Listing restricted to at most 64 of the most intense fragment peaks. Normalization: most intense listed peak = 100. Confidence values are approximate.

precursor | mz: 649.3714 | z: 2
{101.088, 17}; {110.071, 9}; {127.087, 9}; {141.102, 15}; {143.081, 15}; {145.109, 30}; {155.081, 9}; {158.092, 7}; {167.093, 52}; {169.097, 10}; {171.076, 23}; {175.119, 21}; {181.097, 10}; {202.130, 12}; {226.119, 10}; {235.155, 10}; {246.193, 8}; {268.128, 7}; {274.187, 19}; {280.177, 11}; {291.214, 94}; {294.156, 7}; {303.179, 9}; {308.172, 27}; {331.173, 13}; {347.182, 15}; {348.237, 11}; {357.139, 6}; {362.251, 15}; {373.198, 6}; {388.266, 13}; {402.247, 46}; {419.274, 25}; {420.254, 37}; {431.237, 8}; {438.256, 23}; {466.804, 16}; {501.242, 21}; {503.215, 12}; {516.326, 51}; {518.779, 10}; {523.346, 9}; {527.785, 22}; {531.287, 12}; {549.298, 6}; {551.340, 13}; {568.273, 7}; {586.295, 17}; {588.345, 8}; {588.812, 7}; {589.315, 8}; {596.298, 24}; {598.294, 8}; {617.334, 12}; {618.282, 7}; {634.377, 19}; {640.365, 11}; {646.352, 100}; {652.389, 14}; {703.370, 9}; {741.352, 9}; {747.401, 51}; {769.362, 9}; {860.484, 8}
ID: (+144.10)-VH(+57.02)LTPEEK(+144.10)
Match confidence: fairly high, 90%
Mods: an iTRAQ 4-plex tag on the N-terminus, carbamidomethylation on H2 and an iTRAQ 4-plex tag on K8
Molecular formula: C52[13C]6H96N14[15N]2O17
Error: +0.1 ppm
Intensity explained: 49%
Backbone bonds with an ion: 7 of 7
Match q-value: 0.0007
Precursor neutral mass: 1296.728 Da
Stretches of unproven order: none
Peak labels: imm H (110.07), intact tag (145.11), y_1-NH3 (274.19), H(+57.02)L-CO internal (280.18), y_1 (291.21), H(+57.02)L internal (308.17), y_2-H2O (402.25), y_2 (420.25), b_2 (438.26), y_7-H2O++ (518.78), a_3 (523.35), y_7++ (527.79), y_3-H2O (531.29), y_3 (549.30), b_3 (551.34), b_4-H2O (634.38), precursor-H2O++ (640.37), y_4 (646.35), b_4 (652.39), y_5 (747.40), y_6 (860.48)

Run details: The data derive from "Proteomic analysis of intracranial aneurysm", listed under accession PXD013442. Sample source (organism): Homo sapiens. Proteins were subjected to digestion with trypsin. The measurements used LTQ Orbitrap as the mass spectrometer and HCD for fragmentation.